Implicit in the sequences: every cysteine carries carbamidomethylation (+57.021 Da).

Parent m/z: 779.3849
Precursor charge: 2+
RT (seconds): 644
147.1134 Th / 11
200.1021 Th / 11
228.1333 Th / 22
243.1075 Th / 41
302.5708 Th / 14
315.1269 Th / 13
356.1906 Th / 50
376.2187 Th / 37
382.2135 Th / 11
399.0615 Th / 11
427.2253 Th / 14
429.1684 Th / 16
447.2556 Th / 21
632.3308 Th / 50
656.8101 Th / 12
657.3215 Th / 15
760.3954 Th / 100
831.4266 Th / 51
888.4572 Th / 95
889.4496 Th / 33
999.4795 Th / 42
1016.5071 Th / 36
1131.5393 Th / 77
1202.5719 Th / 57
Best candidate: INQADQGAGGAQTAQK
Estimated confidence: almost certain, 98%
Not ruled out: nothing close
Modifications: none
Precursor mass error: +0.6 ppm
Intensity explained: 80%
Cleavages seen: 9 of 15
Neutral mass: 1556.755 Da
Order not fixed by the main ion series: I1-N2, G9-Q12, T13-Q15
Explained peaks: y8 (760.40), y10 (888.46), y12 (1131.54), y13 (1202.57), y9 (831.43), b3 (356.19), y11-NH3 (999.48), int(NQ) (243.11), y11 (1016.51), b2 (228.13), y4 (447.26), int(NQAD) (429.17), b4 (427.23), int(QAD) (315.13), y14-H2O++ (656.81), int(QA) (200.10), y1 (147.11)

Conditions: Protease: trypsin. These spectra were measured on Q Exactive HF.